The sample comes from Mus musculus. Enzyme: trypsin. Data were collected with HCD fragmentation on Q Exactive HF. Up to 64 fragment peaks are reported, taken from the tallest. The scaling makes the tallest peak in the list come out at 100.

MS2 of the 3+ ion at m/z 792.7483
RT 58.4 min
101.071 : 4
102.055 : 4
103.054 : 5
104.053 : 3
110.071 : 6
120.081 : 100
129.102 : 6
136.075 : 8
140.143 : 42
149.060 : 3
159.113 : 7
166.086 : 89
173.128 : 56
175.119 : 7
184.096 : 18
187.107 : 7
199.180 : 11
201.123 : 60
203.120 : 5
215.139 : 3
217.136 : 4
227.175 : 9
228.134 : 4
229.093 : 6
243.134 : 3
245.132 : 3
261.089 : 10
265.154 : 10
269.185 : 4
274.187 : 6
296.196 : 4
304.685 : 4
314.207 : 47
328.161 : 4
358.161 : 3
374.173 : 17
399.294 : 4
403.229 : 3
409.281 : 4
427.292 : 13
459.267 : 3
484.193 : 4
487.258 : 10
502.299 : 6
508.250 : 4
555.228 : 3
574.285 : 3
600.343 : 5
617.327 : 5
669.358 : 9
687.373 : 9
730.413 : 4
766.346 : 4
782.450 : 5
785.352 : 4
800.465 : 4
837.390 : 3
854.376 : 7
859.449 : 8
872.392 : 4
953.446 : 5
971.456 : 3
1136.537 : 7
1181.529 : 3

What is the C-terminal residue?
F = phenylalanine.

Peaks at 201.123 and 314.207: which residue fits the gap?
Taking the difference yields 113.084, in agreement with leucine or isoleucine (L/I), residue mass 113.084.

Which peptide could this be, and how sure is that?
TVLIMELINNVAK[Succinyl]AHGGYSVF
Confidence: high

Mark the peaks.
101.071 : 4 ?
102.055 : 4 Imm-E
103.054 : 5 ?
104.053 : 3 Imm-M
110.071 : 6 Imm-H
120.081 : 100 Imm-F
129.102 : 6 ?
136.075 : 8 Imm-Y
140.143 : 42 ?
149.060 : 3 ?
159.113 : 7 SV-CO internal
166.086 : 89 y1
173.128 : 56 a2
175.119 : 7 ?
184.096 : 18 ?
187.107 : 7 SV internal
199.180 : 11 LI-CO internal
201.123 : 60 b2
203.120 : 5 ?
215.139 : 3 EL-CO internal
217.136 : 4 IM-CO internal
227.175 : 9 LI internal
228.134 : 4 IN internal
229.093 : 6 NN internal
243.134 : 3 EL internal
245.132 : 3 IM internal
261.089 : 10 ME internal
265.154 : 10 y2
269.185 : 4 ?
274.187 : 6 ?
296.196 : 4 b3-H2O
304.685 : 4 ?
314.207 : 47 b3
328.161 : 4 NNV internal
358.161 : 3 ?
374.173 : 17 IME internal
399.294 : 4 a4
403.229 : 3 ?
409.281 : 4 b4-H2O
427.292 : 13 b4
459.267 : 3 ?
484.193 : 4 ?
487.258 : 10 LIME internal
502.299 : 6 ?
508.250 : 4 AK[Succinyl]AH internal
555.228 : 3 ?
574.285 : 3 ?
600.343 : 5 ?
617.327 : 5 ?
669.358 : 9 b6-H2O
687.373 : 9 b6
730.413 : 4 ?
766.346 : 4 y7
782.450 : 5 b7-H2O
785.352 : 4 ?
800.465 : 4 b7
837.390 : 3 y8
854.376 : 7 ?
859.449 : 8 ?
872.392 : 4 ?
953.446 : 5 ?
971.456 : 3 ?
1136.537 : 7 y10
1181.529 : 3 ?

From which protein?
ATP synthase F(1) complex catalytic subunit beta, mitochondrial (Atp5f1b, P56480), residues 213 to 233.